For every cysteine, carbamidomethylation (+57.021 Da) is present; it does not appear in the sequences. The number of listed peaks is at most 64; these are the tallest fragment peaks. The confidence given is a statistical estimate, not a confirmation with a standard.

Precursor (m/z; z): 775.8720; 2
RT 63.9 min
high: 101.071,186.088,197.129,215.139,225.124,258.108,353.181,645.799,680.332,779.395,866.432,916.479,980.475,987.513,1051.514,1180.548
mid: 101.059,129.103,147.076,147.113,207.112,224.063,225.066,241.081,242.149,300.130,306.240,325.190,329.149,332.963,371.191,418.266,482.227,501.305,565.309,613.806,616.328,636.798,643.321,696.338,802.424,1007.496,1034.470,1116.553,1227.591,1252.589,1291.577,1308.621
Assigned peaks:
  215.139 a2
  1051.514 y10
  980.475 y9
  353.181 b3-H2O
  101.071 immonium Q
  680.332 y6
  258.108 QE internal
  1180.548 y11
  987.513 y10-CH4SO
  916.479 y9-CH4SO
  186.088 AN internal
  866.432 y8
  779.395 y7
  645.799 y12-H2O++
  225.124 b2-H2O
  418.266 y4
  242.149 IQ internal
  147.113 y1
  1116.553 y11-CH4SO
  371.191 b3
  482.227 b4-H2O
  329.149 QEA internal
  565.309 y5
  1308.621 y12
  616.328 y6-CH4SO
  1291.577 y12-NH3
  1034.470 y10-NH3
  129.103 y1-H2O
  501.305 y5-CH4SO
Best candidate: EIQEANSVDM[+15.9949]SALK
Confidence: 0.99
Next best: none
Modified residues: oxidation on M10
Molecular formula: C63H107N17O26S
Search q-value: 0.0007
Protein match: Cytochrome b-c1 complex subunit Rieske, mitochondrial (RIP1, P08067)
Specificity: one end was not made by the enzyme

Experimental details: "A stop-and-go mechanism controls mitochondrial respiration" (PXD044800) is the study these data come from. Source organism: Saccharomyces cerevisiae. Sample conditions: material: mitochondria. The sample was digested using trypsin. Source instrument: Orbitrap Exploris 480.